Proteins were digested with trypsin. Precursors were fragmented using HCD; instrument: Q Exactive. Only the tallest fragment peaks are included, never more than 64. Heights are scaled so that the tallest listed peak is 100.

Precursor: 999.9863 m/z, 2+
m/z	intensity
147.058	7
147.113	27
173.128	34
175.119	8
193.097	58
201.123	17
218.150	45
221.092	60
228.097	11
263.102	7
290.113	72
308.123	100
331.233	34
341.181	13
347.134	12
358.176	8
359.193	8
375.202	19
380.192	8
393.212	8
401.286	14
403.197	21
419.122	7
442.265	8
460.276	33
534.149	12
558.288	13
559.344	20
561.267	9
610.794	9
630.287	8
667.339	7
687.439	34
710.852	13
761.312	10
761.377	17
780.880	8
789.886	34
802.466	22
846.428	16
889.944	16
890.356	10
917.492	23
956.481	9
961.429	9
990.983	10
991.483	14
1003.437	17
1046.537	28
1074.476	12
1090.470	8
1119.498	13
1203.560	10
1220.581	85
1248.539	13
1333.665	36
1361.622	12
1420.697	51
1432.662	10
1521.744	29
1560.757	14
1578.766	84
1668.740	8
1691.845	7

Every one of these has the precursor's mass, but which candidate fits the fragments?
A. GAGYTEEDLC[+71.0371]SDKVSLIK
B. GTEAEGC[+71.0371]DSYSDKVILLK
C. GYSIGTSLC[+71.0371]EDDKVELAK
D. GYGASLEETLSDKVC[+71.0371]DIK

C, namely GYSIGTSLC[+71.0371]EDDKVELAK. Matches (b and y ions) = 1 for A, 1 for B, 25 for C and 3 for D.

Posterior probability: 0.90
Interpreted peaks: b3 (308.123), y10 (1220.581), y14 (1578.766), b3-H2O (290.113), b2 (221.092), a2 (193.097), y12 (1420.697), y2 (218.150), y11 (1333.665), y6 (687.439), y3 (331.233), y14++ (789.886), y4 (460.276), y13 (1521.744), y9 (1046.537), y1 (147.113), y8 (917.492), y7 (802.466), b4-H2O (403.197), y5 (559.344), y13++ (761.377), y2-NH3 (201.123), y16++ (889.944), y15++ (846.428), precursor-H2O++ M+1 (991.483), y14-H2O (1560.757), y12++ (710.852), int. C[+71.0371]EDD (534.149), y10-NH3 (1203.560), precursor-H2O++ (990.983), y10++ (610.794), b6-H2O (561.267), b15 (1668.740), y14-H2O++ (780.880), int. SIGT (359.193), y4-H2O (442.265), y11++ (667.339), int. C[+71.0371]ED (419.122), y15 (1691.845)